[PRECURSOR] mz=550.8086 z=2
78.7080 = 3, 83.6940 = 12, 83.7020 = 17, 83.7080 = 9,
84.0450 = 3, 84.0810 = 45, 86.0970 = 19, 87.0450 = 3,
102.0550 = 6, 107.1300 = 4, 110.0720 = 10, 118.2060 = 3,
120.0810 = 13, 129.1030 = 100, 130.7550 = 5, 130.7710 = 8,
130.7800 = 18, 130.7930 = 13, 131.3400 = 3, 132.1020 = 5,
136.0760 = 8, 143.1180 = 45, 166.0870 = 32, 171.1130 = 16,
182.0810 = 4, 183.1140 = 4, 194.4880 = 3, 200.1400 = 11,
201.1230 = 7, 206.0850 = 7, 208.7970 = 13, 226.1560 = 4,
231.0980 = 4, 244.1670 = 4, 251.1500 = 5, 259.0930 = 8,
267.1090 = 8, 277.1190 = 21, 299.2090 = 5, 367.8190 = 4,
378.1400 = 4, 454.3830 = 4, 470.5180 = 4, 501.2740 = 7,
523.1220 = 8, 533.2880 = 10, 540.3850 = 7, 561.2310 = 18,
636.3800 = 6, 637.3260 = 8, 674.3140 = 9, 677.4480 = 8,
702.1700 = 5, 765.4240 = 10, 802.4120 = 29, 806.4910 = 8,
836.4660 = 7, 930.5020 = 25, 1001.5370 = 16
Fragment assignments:
immonium K-NH3: 84.08
a2: 143.12
y1: 166.09
y6: 802.41
y7: 930.50
y2-H2O: 277.12
immonium L/I: 86.10
y4: 561.23
y8: 1001.54
b2: 171.11
immonium F: 120.08
AK internal: 200.14
immonium H: 110.07
y5: 674.31
HE internal: 267.11
b6: 677.45
EE internal: 259.09
b7: 806.49
y8²⁺: 501.27
b5: 540.39
immonium E: 102.06
b3: 299.21
IH internal: 251.15
EE-CO internal: 231.10
immonium E-H2O: 84.05
Assignment: VAKKIHEEF (firm)
Chemical formula: C51H81N13O14 | Calculated mass: 1099.6026 Da | Backbone bonds with an ion: 8 of 8 | Residues the ladder does not order: none

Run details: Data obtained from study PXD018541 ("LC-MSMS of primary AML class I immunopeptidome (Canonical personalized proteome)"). The sample was taken from Homo sapiens. About 98 million thawed leukemic blasts were snap-frozen. MHC class I peptides were immunopurified and analysed by label-free LC-MS/MS on a Q Exactive HF, mostly in two technical replicates per sample. Sample conditions: material: leukemic blasts; clinical group: acute myeloid leukemia; extract: MHC class I peptides. Was there a digestion step? No, the peptides were measured without protease treatment. Mass spectrometer: Q Exactive HF.